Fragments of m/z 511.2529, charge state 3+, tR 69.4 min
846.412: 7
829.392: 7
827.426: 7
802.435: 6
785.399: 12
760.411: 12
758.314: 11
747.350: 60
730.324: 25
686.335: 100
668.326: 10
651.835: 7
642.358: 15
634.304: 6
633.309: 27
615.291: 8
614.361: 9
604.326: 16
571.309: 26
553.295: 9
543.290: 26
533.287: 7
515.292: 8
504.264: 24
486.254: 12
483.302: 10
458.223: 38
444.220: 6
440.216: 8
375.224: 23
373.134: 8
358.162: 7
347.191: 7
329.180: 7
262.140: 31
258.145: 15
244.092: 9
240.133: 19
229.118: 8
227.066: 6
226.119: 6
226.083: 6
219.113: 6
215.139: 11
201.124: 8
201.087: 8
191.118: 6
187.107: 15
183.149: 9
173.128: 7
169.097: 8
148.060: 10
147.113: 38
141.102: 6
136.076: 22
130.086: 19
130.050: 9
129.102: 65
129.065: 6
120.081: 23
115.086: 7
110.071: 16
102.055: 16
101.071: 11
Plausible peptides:
1. KEAELDVNEELDK [99%]
Modified residues: none
Molecular formula: C64H106N16O27
Calculated monoisotopic mass: 1530.7413 Da
Precursor error: -2.9 ppm
Cleavages seen: 11 of 12
Protein: Platelet-activating factor acetylhydrolase IB subunit beta (PAFAH1B1, P43034)
Order not shown by the fragments: K1-E2
Interpreted peaks:
846.412: 7 <y7>
829.392: 7 <y7-NH3>
827.426: 7 <none>
802.435: 6 <none>
785.399: 12 <b7>
760.411: 12 <none>
758.314: 11 <none>
747.350: 60 <y6>
730.324: 25 <y6-NH3>
686.335: 100 <b6>
668.326: 10 <b6-H2O>
651.835: 7 <none>
642.358: 15 <none>
634.304: 6 <none>
633.309: 27 <y5>
615.291: 8 <y5-H2O>
614.361: 9 <none>
604.326: 16 <none>
571.309: 26 <b5>
553.295: 9 <b5-H2O>
543.290: 26 <none>
533.287: 7 <none>
515.292: 8 <none>
504.264: 24 <y4>
486.254: 12 <y4-H2O>
483.302: 10 <none>
458.223: 38 <b4>
444.220: 6 <none>
440.216: 8 <b4-H2O>
375.224: 23 <y3>
373.134: 8 <int NEE>
358.162: 7 <int ELD>
347.191: 7 <none>
329.180: 7 <b3>
262.140: 31 <y2>
258.145: 15 <b2>
244.092: 9 <int NE>
240.133: 19 <b2-H2O>
229.118: 8 <int LD>
227.066: 6 <none>
226.119: 6 <none>
226.083: 6 <int NE-H2O>
219.113: 6 <none>
215.139: 11 <none>
201.124: 8 <int LD-CO>
201.087: 8 <int EA>
191.118: 6 <none>
187.107: 15 <none>
183.149: 9 <none>
173.128: 7 <none>
169.097: 8 <none>
148.060: 10 <none>
147.113: 38 <y1>
141.102: 6 <none>
136.076: 22 <none>
130.086: 19 <y1-NH3>
130.050: 9 <none>
129.102: 65 <y1-H2O>
129.065: 6 <none>
120.081: 23 <none>
115.086: 7 <none>
110.071: 16 <none>
102.055: 16 <E immonium>
101.071: 11 <none>

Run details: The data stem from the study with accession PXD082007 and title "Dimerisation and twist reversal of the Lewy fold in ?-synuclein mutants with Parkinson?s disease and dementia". Biological source: Homo sapiens. Sample details: material: brain; extract: sarkosyl-insoluble fraction; method: label-free LC-MS/MS, Q Exactive Plus. The protease here was trypsin. Fragmentation: HCD.